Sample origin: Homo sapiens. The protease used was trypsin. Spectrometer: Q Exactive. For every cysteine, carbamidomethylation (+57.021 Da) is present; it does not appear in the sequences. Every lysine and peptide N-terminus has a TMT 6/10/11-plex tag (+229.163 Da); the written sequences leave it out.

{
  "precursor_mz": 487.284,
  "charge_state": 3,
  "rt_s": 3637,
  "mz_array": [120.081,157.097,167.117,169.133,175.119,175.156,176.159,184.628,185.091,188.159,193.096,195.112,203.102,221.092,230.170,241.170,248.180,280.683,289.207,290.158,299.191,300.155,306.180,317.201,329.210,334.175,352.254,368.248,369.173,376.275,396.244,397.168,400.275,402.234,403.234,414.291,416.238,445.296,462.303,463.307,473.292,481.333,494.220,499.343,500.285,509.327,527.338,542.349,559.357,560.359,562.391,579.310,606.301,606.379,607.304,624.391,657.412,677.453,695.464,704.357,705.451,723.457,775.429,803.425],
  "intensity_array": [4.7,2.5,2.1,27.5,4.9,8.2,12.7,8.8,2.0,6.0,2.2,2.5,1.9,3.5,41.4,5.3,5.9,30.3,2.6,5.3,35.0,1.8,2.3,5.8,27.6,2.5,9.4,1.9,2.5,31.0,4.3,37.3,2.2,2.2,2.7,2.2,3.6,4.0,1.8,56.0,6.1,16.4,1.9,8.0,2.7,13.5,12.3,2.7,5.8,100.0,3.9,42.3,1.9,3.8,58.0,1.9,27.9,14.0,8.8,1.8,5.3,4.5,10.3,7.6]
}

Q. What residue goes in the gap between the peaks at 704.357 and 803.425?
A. The spacing comes out at 99.068. That corresponds to valine (V), residue mass 99.068.

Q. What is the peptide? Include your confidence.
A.
#1 S(ph)PLPVPPSK, 99%

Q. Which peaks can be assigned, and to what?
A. y3 at 560.36; b3 at 607.30; y2 at 463.31; a3 at 579.31; cleaved tag at 230.17; b1 at 397.17; y1 at 376.28; y3(2+) at 280.68; y4 at 657.41; y4(2+) at 329.21; b3-98 at 509.33; a5 at 775.43; b5 at 803.43; b5-98 at 705.45; b2-98 at 396.24; y2-18 at 445.30; b4-98 at 606.38; y3-18 at 542.35; internal PS-28 at 157.10; a1 at 369.17; internal PP at 195.11; internal PP-28 at 167.12; internal PS at 185.09; b2 at 494.22; b4 at 704.36

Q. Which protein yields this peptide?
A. Serine/arginine-rich splicing factor 6 (SRSF6, Q13247), residues 303 to 311.

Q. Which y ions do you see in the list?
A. y1, y2, y3 and y4.

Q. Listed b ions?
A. b1, b2, b3, b4 and b5.